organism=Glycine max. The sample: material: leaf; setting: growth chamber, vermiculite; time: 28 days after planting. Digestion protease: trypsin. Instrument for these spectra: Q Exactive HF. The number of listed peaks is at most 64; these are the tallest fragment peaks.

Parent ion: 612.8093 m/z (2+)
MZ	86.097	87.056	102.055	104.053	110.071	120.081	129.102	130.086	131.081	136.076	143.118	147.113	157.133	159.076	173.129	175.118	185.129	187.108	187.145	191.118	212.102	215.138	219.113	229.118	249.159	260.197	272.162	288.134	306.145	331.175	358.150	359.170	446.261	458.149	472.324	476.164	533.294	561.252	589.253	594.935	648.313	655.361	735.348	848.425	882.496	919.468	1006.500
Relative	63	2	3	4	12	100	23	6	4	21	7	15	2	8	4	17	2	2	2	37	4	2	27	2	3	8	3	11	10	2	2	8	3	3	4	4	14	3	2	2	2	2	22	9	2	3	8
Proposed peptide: FASAISDSGEIK (firm, 99%)
Elemental formula: C53H85N13O20
Matched intensity: 78%
Backbone bonds with an ion: 9 of 11
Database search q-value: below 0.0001
Neutral mass: 1223.604 Da
Ion assignments:
86.097: imm. L/I
102.055: imm. E
120.081: imm. F
129.102: y1-H2O
130.086: y1-NH3
131.081: internal-AS-CO
147.113: y1
157.133: internal-AI-CO
159.076: internal-AS
185.129: internal-AI
191.118: a2
219.113: b2
260.197: y2
272.162: internal-SAI
288.134: b3-H2O
306.145: b3
359.170: b4-H2O
446.261: y4
533.294: y5
648.313: y6
735.348: y7
848.425: y8
919.468: y9
1006.500: y10